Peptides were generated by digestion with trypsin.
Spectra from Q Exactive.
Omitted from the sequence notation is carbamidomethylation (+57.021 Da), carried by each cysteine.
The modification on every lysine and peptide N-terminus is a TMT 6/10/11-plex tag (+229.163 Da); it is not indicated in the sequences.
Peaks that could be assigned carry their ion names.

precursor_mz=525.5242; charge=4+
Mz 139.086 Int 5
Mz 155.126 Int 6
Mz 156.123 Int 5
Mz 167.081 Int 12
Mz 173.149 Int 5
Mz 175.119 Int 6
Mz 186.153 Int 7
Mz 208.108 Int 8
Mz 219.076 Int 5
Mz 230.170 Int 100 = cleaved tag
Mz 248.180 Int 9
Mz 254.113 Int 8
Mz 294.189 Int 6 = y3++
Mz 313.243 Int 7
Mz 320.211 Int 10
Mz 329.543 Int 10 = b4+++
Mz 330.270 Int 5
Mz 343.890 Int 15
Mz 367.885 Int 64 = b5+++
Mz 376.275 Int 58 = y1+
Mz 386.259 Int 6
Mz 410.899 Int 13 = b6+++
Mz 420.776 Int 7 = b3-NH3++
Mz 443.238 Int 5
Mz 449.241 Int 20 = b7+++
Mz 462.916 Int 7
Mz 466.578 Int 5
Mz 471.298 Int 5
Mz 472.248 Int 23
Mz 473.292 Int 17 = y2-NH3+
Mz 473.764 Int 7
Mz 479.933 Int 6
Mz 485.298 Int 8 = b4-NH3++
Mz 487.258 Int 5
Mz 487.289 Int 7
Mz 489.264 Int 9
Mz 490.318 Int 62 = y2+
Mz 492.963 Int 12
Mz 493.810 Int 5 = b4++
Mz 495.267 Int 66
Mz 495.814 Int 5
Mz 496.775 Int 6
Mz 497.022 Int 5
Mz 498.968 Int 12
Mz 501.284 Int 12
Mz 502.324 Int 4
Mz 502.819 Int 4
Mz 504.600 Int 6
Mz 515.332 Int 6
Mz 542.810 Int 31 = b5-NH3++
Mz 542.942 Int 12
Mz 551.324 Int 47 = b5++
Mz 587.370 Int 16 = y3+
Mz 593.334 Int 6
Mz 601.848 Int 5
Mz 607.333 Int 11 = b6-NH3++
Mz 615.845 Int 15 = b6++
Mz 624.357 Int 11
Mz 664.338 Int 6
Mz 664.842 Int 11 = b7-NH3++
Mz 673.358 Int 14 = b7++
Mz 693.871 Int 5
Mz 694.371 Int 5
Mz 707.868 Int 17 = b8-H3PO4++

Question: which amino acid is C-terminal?
K = lysine.

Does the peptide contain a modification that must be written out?
Yes, it has phosphorylation on S8.

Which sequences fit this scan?
KRNEDEDS(+79.97)PNK
P(correct): 99%

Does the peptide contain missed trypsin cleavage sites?
Missed sites: 2, after K1 and R2.